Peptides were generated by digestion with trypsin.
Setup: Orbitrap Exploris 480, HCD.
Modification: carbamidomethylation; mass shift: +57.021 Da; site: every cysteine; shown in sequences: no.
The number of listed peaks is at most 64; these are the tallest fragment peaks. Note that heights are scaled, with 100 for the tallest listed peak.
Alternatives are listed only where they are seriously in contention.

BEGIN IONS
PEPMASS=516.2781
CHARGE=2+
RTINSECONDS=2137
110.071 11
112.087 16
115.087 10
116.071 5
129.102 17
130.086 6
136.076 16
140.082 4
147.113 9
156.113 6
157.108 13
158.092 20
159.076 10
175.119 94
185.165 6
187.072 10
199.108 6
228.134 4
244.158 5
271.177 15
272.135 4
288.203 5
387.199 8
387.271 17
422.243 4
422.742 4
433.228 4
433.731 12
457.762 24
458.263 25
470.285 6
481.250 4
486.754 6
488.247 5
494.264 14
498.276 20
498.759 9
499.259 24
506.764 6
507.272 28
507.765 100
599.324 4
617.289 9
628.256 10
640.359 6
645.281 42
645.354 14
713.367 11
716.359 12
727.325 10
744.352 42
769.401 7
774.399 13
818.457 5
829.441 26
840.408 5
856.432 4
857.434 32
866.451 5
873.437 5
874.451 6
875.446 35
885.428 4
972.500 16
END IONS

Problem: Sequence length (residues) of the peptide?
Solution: The peptide has 8 residues.

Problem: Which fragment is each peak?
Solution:
175.119 → y1
288.203 → y2
387.271 → y3
645.354 → y5
774.399 → y6
875.446 → y7
387.199 → b3
645.281 → b5
744.352 → b6
857.434 → b7
157.108 → y1-H2O
158.092 → y1-NH3
271.177 → y2-NH3
628.256 → b5-NH3
727.325 → b6-NH3
840.408 → b7-NH3
617.289 → a5
716.359 → a6
829.441 → a7
507.272 → prec-H2O 2+
507.765 → prec-NH3 2+
112.087 → imm R-NH3

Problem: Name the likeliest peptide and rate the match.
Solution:
  RTEEEVLR (confidence 99%)

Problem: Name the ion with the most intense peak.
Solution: What appears at m/z 507.765 is prec-NH3 2+, namely the whole peptide after loss of ammonia.

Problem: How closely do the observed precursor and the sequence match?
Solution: The theoretical m/z is 516.2776, which gives an error of +0.9 ppm.

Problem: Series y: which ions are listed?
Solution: y1, y2, y3, y5, y6 and y7.

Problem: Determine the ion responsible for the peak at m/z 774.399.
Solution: It is y6 at m/z 774.399: the last 6 residues (EEEVLR), charge 1+.